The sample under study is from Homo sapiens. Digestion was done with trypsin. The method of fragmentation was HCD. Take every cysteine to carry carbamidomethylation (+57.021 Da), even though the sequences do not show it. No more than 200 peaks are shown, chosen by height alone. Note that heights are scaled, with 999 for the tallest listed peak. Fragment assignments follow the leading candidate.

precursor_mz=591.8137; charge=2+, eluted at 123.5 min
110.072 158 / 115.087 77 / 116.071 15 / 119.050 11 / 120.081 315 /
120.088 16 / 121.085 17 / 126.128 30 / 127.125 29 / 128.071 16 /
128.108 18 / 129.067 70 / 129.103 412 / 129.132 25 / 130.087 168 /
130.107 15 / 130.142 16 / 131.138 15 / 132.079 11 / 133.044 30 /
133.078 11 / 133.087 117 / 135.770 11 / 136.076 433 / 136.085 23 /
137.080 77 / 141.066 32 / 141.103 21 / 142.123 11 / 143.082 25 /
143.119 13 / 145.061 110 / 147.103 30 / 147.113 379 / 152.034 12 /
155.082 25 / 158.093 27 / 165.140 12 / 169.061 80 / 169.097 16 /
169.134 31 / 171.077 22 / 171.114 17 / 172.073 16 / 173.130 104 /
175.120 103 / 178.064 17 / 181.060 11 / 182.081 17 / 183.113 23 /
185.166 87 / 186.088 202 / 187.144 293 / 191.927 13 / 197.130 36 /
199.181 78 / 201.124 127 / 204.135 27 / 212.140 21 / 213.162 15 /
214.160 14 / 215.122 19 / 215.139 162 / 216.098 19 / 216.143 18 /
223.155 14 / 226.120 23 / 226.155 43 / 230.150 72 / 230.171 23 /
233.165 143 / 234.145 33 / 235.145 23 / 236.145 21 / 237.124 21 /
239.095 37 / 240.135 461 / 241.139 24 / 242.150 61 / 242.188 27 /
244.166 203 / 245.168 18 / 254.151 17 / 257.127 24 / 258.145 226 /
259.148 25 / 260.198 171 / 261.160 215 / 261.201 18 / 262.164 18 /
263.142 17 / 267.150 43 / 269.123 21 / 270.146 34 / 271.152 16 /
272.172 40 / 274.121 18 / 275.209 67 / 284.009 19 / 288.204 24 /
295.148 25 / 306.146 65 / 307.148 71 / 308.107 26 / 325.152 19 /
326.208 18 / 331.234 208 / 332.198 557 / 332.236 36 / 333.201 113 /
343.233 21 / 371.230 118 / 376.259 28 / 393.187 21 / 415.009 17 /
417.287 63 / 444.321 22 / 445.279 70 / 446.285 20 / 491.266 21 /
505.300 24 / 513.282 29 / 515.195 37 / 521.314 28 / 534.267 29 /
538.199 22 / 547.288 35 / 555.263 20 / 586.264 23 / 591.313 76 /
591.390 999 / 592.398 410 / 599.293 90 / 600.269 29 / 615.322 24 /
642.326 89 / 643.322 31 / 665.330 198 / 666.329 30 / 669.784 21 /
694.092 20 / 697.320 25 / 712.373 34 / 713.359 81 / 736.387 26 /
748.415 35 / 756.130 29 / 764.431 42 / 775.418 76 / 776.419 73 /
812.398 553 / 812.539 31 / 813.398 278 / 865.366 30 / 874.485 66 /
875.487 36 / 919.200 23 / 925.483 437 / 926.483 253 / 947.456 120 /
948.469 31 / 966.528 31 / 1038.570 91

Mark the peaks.
imm F (120.081), imm F isotope (121.085), y1-H2O+ (129.103), y1-NH3+ (130.087), y1-H2O+ isotope (130.107), imm C(cam) (133.044), b1+ (145.061), y1+ (147.113), a2+ (230.150), b2-H2O+ (240.135), b2-H2O+ isotope (241.139), b2+ (258.145), b2+ isotope (259.148), y2+ (275.209), a3+ (343.233), b3+ (371.230), y3+ (376.259), y4+ (505.300), internal-FCET (538.199), y5+ (665.330), y5+ isotope (666.329), y6+ (812.398), y6+ isotope (813.398), y7+ (925.483), y7+ isotope (926.483), y8+ (1038.570)

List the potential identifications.
(+43.01)-TIIFCETKK
Probability correct: 99%

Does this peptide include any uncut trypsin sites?
Yes; the enzyme missed 1, after K8.